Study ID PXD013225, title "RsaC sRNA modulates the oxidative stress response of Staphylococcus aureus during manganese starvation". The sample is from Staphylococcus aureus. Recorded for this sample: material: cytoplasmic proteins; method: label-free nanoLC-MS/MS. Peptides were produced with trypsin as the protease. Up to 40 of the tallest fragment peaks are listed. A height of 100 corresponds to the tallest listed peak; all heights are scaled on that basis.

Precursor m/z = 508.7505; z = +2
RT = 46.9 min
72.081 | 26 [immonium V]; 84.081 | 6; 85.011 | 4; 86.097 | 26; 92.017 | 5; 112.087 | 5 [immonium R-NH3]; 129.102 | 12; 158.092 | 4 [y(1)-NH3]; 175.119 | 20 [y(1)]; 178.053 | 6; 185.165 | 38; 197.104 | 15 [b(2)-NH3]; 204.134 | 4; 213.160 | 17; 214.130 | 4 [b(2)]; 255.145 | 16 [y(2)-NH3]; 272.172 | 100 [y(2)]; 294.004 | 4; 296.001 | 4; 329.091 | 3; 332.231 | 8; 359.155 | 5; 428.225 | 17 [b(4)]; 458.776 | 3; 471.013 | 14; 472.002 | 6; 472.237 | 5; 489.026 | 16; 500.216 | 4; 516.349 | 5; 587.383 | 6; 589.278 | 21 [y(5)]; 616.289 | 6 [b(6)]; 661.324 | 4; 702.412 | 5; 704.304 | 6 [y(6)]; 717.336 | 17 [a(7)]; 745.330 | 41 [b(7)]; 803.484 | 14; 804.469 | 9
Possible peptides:
  GRVDGMEPR [firm]
Molecular formula: C40H69N15O14S; Calculated monoisotopic mass: 1015.4869 Da; Bonds covered: 6 of 8; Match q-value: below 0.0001; Observed mass: 1015.486 Da; Order not fixed by the main ion series: G1-R2, G5-M6